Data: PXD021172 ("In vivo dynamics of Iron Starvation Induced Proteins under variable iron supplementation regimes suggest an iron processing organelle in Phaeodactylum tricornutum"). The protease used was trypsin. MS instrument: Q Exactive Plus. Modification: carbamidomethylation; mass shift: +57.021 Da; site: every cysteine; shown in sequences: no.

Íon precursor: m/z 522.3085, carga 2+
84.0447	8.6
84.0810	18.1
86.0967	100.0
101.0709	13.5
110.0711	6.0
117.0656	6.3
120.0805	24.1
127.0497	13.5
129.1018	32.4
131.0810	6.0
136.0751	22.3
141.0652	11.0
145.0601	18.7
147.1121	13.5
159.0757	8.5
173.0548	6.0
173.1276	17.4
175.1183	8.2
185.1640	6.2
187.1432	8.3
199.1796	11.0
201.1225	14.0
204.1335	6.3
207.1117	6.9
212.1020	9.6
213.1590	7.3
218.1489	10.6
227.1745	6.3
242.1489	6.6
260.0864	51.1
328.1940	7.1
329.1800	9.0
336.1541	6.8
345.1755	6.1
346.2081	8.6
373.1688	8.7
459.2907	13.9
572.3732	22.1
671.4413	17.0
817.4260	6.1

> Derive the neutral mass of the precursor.
The neutral mass is 1042.602 Da, from (m/z − 1.00728) × 2.

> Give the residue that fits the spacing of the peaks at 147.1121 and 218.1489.
The gap is 71.0368, which matches alanine (A), residue mass 71.0371.

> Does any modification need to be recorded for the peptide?
No reportable modification.

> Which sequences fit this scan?
SGDLVLLQAK
Conf.: 99%

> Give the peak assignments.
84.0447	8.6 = imm. Q-NH3
84.0810	18.1 = imm. K-NH3
86.0967	100.0 = imm. L/I
101.0709	13.5 = imm. Q
110.0711	6.0 = n/a
117.0656	6.3 = a2
120.0805	24.1 = n/a
127.0497	13.5 = b2-H2O
129.1018	32.4 = y1-H2O
131.0810	6.0 = n/a
136.0751	22.3 = n/a
141.0652	11.0 = n/a
145.0601	18.7 = b2
147.1121	13.5 = y1
159.0757	8.5 = n/a
173.0548	6.0 = int. GD
173.1276	17.4 = n/a
175.1183	8.2 = n/a
185.1640	6.2 = int. LV-CO
187.1432	8.3 = n/a
199.1796	11.0 = int. LL-CO
201.1225	14.0 = y2-NH3
204.1335	6.3 = n/a
207.1117	6.9 = n/a
212.1020	9.6 = n/a
213.1590	7.3 = int. LV
218.1489	10.6 = y2
227.1745	6.3 = int. LL
242.1489	6.6 = int. LQ
260.0864	51.1 = b3
328.1940	7.1 = y3-H2O
329.1800	9.0 = y3-NH3
336.1541	6.8 = n/a
345.1755	6.1 = a4
346.2081	8.6 = y3
373.1688	8.7 = b4
459.2907	13.9 = y4
572.3732	22.1 = y5
671.4413	17.0 = y6
817.4260	6.1 = n/a